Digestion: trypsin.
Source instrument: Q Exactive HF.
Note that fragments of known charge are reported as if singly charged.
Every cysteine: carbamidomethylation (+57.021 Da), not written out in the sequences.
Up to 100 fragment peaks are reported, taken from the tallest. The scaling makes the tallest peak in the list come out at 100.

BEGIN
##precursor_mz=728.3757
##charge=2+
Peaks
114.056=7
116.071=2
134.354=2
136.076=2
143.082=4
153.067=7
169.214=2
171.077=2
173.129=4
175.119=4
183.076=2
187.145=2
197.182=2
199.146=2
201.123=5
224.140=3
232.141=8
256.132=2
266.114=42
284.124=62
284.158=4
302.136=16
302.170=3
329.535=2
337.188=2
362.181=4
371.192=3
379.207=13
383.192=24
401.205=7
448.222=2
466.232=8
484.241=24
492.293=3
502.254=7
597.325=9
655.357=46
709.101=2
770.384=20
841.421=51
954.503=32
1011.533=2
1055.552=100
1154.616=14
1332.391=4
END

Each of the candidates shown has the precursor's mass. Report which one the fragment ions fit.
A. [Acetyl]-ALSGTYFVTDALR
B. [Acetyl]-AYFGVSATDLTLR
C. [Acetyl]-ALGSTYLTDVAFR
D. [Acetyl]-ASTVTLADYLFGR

It is D, [Acetyl]-ASTVTLADYLFGR.

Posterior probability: 0.99
Fragment assignments: [(114.056, "b1"), (136.076, "immonium Y"), (173.129, "internal TV-CO"), (175.119, "y1"), (183.076, "b2-H2O"), (201.123, "internal TV"), (232.141, "y2"), (284.124, "b3-H2O"), (302.136, "b3"), (302.170, "internal TVT"), (362.181, "y3-NH3"), (379.207, "y3"), (383.192, "b4-H2O"), (401.205, "b4"), (484.241, "b5-H2O"), (492.293, "y4"), (502.254, "b5"), (597.325, "b6-H2O"), (655.357, "y5"), (770.384, "y6"), (841.421, "y7"), (954.503, "y8"), (1055.552, "y9"), (1154.616, "y10")]